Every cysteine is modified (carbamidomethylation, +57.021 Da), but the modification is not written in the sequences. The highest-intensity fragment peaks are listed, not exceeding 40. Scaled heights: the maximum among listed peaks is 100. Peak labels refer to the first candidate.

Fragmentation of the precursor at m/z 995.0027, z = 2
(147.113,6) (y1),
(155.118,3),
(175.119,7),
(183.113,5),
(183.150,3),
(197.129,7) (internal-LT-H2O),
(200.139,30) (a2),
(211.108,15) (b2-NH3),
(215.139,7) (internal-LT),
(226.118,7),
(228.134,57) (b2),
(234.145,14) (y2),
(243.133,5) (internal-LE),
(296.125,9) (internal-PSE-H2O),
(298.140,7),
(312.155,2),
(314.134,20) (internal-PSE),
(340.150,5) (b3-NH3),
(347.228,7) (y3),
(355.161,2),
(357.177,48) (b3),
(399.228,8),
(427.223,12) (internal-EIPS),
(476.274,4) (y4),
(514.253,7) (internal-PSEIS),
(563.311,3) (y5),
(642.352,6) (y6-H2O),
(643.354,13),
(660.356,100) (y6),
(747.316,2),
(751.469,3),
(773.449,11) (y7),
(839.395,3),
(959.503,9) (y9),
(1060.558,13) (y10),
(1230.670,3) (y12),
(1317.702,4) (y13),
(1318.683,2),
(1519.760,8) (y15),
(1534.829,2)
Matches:
#1 NLEISDSGLTGEIPSEISK - 0.99
Modified residues: none
Calculated mass: 1987.9950 Da
Mass error: -2.1 ppm
Explained intensity: 86%
Bonds covered: 14 of 18
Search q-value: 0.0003
Stretches of unproven order: N1-L2, S5-D6, G8-L9, G11-E12

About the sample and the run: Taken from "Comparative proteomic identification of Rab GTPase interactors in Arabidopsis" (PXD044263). Origin (species): Arabidopsis thaliana. The sample: strain: Col-0; material: roots; treatment: naphthyl acetic acid; dose: 5 µM; time: 3 days after treatment (17 days growth); medium: 0.3x Murashige and Skoog, 1% sucrose, liquid; extract: anti-GFP co-immunoprecipitation of crosslinked microsomes. Protein digestion was performed with trypsin. Instrument: Q Exactive.